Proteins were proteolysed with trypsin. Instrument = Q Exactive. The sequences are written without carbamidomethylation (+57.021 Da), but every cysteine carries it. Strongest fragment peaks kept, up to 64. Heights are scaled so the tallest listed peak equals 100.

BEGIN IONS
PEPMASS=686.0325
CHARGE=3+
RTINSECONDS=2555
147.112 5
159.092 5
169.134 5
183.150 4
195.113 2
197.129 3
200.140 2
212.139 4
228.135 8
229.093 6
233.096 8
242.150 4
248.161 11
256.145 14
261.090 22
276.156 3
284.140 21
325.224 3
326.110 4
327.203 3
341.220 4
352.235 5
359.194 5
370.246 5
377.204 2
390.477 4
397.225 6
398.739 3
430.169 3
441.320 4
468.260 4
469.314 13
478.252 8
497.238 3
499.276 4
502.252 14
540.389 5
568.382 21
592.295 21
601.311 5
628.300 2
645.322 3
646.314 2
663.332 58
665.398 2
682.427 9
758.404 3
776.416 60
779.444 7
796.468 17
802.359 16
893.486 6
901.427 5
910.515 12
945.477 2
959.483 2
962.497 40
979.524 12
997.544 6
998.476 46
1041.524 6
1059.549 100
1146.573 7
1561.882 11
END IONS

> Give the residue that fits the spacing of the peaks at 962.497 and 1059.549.
The gap amounts to 97.052; the matching residue is proline (P) at residue mass 97.053.

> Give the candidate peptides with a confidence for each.
KIQVVNNNSPWLANTETK
Estimated confidence: secure, 99%
Also possible: none

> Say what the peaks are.
147.112 = y(1), 159.092 = imm(W), 200.140 = int QV-CO, 228.135 = int QV, 229.093 = int NN, 242.150 = int IQ, 248.161 = y(2), 256.145 = int PW-CO, 284.140 = int PW, 327.203 = int QVV, 341.220 = int IQV, 352.235 = b(3)-H2O, 359.194 = y(3)-H2O, 370.246 = b(3), 377.204 = y(3), 397.225 = int PWL, 398.739 = b(7) 2+, 430.169 = int NNNS, 441.320 = a(4), 468.260 = int PWLA, 469.314 = b(4), 478.252 = y(4), 499.276 = b(9) 2+, 540.389 = a(5), 568.382 = b(5), 592.295 = y(5), 645.322 = y(6)-H2O, 663.332 = y(6), 665.398 = b(6)-NH3, 682.427 = b(6), 758.404 = y(7)-H2O, 776.416 = y(7), 779.444 = b(7)-NH3, 796.468 = b(7), 893.486 = b(8)-NH3, 910.515 = b(8), 945.477 = y(8)-NH3, 962.497 = y(8), 997.544 = b(9), 1059.549 = y(9), 1146.573 = y(10)

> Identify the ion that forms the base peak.
m/z 1059.549 is due to y(9), that is, the last 9 residues (PWLANTETK), charge 1+.

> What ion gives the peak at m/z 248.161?
m/z 248.161 is labelled y(2), which refers to the last 2 residues (TK), charge 1+.